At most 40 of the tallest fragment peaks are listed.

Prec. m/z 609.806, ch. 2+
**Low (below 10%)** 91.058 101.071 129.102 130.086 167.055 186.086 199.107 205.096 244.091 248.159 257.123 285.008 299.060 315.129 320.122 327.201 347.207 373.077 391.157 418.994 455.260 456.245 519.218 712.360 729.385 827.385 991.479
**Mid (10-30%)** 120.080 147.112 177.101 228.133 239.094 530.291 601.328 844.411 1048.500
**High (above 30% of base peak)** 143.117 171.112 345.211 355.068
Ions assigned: 147.112 = y1+, 248.159 = y2+, 345.211 = y3+, 530.291 = y5+, 601.328 = y6+, 729.385 = y7+, 844.411 = y8+, 991.479 = y9+, 1048.500 = y10+, 171.112 = b2+, 228.133 = b3+, 129.102 = y1-H2O+, 130.086 = y1-NH3+, 327.201 = y3-H2O+, 455.260 = y4-H2O+, 456.245 = y4-NH3+, 712.360 = y7-NH3+, 827.385 = y8-NH3+, 143.117 = a2+, 177.101 = internal GF-CO, 186.086 = internal GQ, 199.107 = internal PT, 205.096 = internal GF, 244.091 = internal DQ, 257.123 = internal QAG, 315.129 = internal DQA, 320.122 = internal GFD, 391.157 = internal FDQ, 101.071 = imm Q, 120.080 = imm F
Potential peptides:
1) AVGFDQAGQPTK 0.99
Modifications: none; Formula: C53H83N15O18; Protein: Glycine--tRNA ligase beta subunit (glyS, A0A0K2GG37); Position in protein: 108-119; Neutral mass: 1217.597 Da; Residues the ladder does not order: A1-V2, G8-Q9

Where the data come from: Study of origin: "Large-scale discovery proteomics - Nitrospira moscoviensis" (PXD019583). Sample species: Nitrospira moscoviensis. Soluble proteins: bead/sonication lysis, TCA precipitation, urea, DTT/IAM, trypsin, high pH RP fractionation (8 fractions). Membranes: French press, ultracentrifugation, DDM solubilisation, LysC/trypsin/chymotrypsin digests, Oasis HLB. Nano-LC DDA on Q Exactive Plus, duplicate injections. Proteins were digested with trypsin.